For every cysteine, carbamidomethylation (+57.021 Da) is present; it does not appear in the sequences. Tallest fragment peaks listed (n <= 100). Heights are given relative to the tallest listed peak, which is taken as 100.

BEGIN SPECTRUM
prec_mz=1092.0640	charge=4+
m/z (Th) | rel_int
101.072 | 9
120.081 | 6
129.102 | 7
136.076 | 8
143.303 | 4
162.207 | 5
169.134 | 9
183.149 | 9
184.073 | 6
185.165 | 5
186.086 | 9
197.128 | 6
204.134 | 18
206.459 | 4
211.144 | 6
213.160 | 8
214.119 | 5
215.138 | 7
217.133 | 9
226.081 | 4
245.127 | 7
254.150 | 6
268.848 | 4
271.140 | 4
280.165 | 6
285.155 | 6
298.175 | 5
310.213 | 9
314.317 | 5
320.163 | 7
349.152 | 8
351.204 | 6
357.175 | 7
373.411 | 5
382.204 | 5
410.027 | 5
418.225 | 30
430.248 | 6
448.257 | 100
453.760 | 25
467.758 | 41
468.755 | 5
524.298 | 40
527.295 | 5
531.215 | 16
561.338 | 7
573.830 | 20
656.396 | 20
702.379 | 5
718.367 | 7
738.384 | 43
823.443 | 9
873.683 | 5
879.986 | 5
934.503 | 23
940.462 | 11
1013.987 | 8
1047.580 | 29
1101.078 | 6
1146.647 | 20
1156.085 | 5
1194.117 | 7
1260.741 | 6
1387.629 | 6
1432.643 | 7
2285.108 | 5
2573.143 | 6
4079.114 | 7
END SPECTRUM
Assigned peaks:
y2 +GK: 204.134
y3 +F: 351.204
y4 +P: 448.257
y5 +I: 561.338
y17(2+): 940.462
y18(2+) +F: 1013.987
y21(2+) +GQV: 1156.085
b5: 527.295
b7 +PN: 738.384
b8(2+) +P: 418.225
b9 +V: 934.503
b9(2+): 467.758
b10 +I: 1047.580
b10(2+): 524.298
b11 +V: 1146.647
b11(2+): 573.830
y1-H2O: 129.102
internal PV-CO: 169.134
internal IP-CO: 183.149
internal VI-CO: 185.165
internal GQ: 186.086
internal PV: 197.128
internal IP: 211.144
internal VI: 213.160
internal FP-CO: 217.133
internal FP: 245.127
internal AAQ: 271.140
internal GQV: 285.155
internal PVI: 310.213
internal YGQ: 349.152
internal LEN: 357.175
Imm-Q: 101.072
Imm-F: 120.081
Imm-Y: 136.076
Best hit: AAIRDPNPVIVLENELM[Oxidation]YGQVFPMSEAAQKDDFVIPFGK
Posterior probability: 90%
Alternatives: none in contention
Chemical formula: C198H306N48O59S2; Backbone bonds with an ion: 13 of 38; Source protein: Pyruvate dehydrogenase E1 component subunit beta (ace-3, Q1K937); Residues: 208-246; Measured neutral mass: 4364.227 Da; Residues whose order the peaks leave open: A1-D5, P6-N7, L12-Y18, G19-V21, P23-V34, G38-K39

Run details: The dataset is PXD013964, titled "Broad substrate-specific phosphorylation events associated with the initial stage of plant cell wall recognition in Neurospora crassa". The biological material was derived from Neurospora crassa. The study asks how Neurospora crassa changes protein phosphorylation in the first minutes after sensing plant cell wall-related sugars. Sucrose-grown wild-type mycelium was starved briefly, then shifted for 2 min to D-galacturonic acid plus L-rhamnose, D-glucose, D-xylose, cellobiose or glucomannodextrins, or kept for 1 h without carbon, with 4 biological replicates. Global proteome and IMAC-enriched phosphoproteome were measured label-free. Sample details: strain: FGSC 2489; genotype: wild type; medium: Vogel's salts, pre-grown on 2% sucrose; treatment: glucomannodextrins; dose: 2 mM; time: 2 minute. The proteins were cleaved with trypsin. MS instrument: Q Exactive.